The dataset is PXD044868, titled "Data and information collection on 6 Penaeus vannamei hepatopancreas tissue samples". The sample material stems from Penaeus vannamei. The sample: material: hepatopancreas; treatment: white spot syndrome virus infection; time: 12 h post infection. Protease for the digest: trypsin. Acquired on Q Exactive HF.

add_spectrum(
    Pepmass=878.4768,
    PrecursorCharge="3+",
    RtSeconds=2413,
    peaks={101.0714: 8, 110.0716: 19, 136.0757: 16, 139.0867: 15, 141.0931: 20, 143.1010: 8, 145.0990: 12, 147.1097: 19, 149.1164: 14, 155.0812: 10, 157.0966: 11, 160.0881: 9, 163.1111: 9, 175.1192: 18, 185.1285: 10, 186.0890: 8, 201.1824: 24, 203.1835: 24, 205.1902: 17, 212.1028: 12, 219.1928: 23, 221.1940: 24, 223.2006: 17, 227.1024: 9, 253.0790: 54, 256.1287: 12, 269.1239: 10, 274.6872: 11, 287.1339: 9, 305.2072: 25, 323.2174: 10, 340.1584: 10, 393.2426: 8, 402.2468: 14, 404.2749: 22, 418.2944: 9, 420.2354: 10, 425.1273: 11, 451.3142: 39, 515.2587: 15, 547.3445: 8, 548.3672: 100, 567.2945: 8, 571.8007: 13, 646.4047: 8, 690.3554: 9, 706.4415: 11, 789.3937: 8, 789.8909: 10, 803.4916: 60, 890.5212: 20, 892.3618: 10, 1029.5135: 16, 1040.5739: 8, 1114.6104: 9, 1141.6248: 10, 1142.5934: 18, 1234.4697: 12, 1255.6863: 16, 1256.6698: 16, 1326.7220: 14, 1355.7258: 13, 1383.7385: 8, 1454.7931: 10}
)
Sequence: IADSFRPNQILAGQTMSPGTPK[+304.2054] (prob. 0.99)
Mods: an iTRAQ 8-plex tag on K22 | Calculated monoisotopic mass: 2632.3950 Da | Intensity explained: 42% | Bonds covered: 12 of 21 | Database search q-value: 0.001 | From protein: VCBS repeat-containing protein (C7M84_000902, A0A423TV81) | Species: Penaeus vannamei
Marked peaks: 451.3142 (y1) | 548.3672 (y2) | 274.6872 (y2++) | 706.4415 (y4) | 803.4916 (y5) | 402.2468 (y5++) | 890.5212 (y6) | 185.1285 (b2) | 690.3554 (b6) | 1029.5135 (b9) | 515.2587 (b9++) | 1142.5934 (b10) | 571.8007 (b10++) | 1255.6863 (b11) | 1326.7220 (b12) | 1383.7385 (b13) | 393.2426 (y5-H2O++) | 256.1287 (int. PGT) | 269.1239 (int. GQT-H2O) | 287.1339 (int. GQT) | 340.1584 (int. PNQ) | 101.0714 (Imm-Q)